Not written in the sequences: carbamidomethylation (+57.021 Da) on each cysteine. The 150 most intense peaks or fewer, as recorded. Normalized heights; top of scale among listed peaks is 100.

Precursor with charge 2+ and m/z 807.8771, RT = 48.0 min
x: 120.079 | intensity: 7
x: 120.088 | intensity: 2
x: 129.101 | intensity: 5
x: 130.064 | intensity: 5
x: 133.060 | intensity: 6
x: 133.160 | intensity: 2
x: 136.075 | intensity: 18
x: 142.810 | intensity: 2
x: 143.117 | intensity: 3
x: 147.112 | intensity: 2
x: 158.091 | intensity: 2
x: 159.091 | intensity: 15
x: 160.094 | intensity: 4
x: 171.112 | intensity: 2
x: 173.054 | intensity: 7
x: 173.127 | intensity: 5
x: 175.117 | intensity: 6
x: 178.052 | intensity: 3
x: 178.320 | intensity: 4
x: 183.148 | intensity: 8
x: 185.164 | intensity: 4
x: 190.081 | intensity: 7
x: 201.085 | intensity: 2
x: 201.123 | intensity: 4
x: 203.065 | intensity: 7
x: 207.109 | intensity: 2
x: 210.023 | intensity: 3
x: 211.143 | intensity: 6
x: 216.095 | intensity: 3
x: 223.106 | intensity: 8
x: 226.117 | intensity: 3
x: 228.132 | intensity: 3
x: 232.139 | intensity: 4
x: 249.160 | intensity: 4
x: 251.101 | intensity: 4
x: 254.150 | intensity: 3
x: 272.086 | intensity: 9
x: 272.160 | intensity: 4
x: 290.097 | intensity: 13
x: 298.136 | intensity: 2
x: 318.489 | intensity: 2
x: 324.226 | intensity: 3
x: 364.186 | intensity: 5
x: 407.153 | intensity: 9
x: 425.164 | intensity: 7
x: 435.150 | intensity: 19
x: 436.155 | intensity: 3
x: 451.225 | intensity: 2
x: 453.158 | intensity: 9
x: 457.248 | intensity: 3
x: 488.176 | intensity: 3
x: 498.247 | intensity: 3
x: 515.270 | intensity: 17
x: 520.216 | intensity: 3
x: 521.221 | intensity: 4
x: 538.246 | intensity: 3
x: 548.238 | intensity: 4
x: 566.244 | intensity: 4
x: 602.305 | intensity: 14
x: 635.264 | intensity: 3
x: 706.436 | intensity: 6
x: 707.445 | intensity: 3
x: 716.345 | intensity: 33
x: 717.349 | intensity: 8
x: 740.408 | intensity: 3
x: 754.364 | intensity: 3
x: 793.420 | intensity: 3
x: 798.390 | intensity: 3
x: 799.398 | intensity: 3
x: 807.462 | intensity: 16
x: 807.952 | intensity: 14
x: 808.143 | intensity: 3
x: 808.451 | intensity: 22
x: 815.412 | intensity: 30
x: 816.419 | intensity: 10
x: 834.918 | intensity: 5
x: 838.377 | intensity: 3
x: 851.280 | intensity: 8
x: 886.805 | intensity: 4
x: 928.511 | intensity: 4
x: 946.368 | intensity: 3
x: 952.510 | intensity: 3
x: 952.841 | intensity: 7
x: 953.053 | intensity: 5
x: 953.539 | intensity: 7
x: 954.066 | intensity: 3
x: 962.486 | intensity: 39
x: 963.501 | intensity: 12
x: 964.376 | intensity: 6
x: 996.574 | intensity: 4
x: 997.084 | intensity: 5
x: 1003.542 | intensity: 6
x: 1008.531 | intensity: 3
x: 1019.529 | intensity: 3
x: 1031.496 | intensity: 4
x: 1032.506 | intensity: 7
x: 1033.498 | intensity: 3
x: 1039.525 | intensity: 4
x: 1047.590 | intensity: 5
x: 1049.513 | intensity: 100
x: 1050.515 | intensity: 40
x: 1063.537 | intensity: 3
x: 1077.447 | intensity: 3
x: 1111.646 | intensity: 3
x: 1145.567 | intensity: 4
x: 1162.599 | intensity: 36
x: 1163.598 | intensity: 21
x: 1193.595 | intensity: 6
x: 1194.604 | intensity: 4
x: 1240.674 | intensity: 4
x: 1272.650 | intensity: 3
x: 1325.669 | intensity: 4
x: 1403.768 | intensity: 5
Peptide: SDSYLSFVNSPWGR
P(correct): 0.99
Mods: none
Elemental formula: C73H103N19O23
Theoretical neutral mass: 1613.7474 Da
Precursor error: -4.8 ppm
Intensity explained: 61%
Bond coverage: 11 of 13
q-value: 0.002
Residues the ladder does not order: S1-D2, P11-W12
Ion assignments: 120.079 [imm F], 136.075 [imm Y], 158.091 [y(1)-NH3], 159.091 [imm W], 160.094 [imm W isotope], 173.127 [int. LS-CO], 175.117 [y(1)], 201.123 [int. LS], 203.065 [b(2)], 223.106 [int. SY-CO], 232.139 [y(2)], 251.101 [int. SY], 272.086 [b(3)-H2O], 290.097 [b(3)], 364.186 [int. SYL], 425.164 [a(4)], 435.150 [b(4)-H2O], 436.155 [b(4)-H2O isotope], 453.158 [b(4)], 498.247 [y(4)-NH3], 515.270 [y(4)], 538.246 [a(5)], 548.238 [b(5)-H2O], 566.244 [b(5)], 602.305 [y(5)], 635.264 [b(6)-H2O], 716.345 [y(6)], 717.349 [y(6) isotope], 798.390 [y(7)-NH3], 799.398 [y(7)-NH3 isotope], 815.412 [y(7)], 816.419 [y(7) isotope], 962.486 [y(8)], 1031.496 [y(9)-H2O], 1049.513 [y(9)], 1050.515 [y(9) isotope], 1145.567 [y(10)-NH3], 1162.599 [y(10)], 1163.598 [y(10) isotope], 1325.669 [y(11)]

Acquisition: The proteins were cleaved with trypsin. Setup: LTQ Orbitrap Elite, HCD.